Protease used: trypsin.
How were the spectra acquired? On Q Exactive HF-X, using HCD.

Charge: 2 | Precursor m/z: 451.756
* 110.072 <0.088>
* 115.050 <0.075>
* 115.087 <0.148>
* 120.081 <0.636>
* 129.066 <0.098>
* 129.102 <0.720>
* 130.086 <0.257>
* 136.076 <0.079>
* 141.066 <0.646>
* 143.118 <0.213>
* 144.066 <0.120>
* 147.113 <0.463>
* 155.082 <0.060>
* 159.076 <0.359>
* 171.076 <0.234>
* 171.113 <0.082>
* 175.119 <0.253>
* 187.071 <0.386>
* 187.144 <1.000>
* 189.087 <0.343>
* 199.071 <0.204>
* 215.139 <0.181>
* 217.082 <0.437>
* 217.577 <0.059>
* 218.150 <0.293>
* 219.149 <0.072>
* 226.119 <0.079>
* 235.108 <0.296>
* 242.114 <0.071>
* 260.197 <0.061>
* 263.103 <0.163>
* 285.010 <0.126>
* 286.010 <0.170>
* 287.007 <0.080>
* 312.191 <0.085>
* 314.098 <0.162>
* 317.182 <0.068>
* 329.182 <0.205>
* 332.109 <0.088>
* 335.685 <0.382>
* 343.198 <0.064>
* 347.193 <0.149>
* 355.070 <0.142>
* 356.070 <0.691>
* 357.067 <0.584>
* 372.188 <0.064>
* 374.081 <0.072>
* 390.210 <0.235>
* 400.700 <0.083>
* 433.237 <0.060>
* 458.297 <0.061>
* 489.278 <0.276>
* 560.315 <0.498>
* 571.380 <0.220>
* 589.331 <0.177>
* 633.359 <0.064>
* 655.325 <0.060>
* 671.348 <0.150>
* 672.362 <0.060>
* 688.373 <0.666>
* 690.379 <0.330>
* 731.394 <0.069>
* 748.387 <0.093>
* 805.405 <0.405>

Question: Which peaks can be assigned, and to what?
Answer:
175.119: y1
390.210: y3
489.278: y4
560.315: y5
688.373: y6
215.139: b2
343.198: b3
671.348: y6-NH3
335.685: y6-H2O^2
187.144: a2

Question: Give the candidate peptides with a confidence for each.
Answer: TLQAVTNR, almost certain